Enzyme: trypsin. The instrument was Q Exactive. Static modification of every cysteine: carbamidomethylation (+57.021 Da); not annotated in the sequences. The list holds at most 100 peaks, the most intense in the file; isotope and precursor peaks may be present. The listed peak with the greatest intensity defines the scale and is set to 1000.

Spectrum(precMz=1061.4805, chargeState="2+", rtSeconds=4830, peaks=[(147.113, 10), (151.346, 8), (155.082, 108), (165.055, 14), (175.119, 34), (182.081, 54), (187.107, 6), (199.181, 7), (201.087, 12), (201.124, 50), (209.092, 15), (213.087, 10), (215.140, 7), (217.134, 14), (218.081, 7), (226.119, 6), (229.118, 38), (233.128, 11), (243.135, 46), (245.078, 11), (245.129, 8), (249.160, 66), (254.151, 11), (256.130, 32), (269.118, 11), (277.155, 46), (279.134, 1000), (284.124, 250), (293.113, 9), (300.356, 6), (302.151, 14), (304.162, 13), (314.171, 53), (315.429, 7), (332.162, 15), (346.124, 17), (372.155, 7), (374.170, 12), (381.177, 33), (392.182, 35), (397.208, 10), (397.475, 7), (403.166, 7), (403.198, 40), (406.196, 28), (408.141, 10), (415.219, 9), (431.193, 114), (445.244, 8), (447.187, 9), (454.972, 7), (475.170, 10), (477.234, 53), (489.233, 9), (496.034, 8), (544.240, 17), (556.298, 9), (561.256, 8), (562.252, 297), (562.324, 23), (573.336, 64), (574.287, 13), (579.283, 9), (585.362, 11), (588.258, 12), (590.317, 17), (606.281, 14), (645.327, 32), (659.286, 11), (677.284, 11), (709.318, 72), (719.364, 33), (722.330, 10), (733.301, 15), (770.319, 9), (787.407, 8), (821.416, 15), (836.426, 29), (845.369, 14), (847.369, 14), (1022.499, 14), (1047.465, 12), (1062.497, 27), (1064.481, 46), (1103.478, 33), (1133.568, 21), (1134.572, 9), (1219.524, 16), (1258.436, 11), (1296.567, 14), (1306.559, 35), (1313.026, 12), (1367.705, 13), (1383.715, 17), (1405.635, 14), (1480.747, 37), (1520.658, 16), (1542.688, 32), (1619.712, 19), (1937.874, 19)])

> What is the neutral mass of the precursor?
First m/z − 1.00728, then × 2: 2120.946 Da.

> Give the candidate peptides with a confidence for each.
  YLEALETDEYSVFPGEPY | 99%

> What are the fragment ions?
internal-PG = 155.082, y1 = 182.081, internal-SV = 187.107, internal-EA = 201.087, internal-LE-CO = 215.140, internal-FP-CO = 217.134, internal-LE = 243.135, internal-DE = 245.078, internal-FP = 245.129, a2 = 249.160, b2 = 277.155, y2 = 279.134, internal-PGE = 284.124, internal-EY = 293.113, internal-FPG = 302.151, internal-LEA = 314.171, internal-ETD = 346.124, internal-PGEP = 381.177, b3 = 406.196, internal-DEY = 408.141, internal-ALET = 415.219, internal-FPGE = 431.193, y4-H2O = 447.187, internal-ETDE = 475.170, b4 = 477.234, y5-H2O = 544.240, y5 = 562.252, a5 = 562.324, b5 = 590.317, y6 = 709.318, b6 = 719.364, b9 = 1064.481, b11-H2O = 1296.567, b13-H2O = 1542.688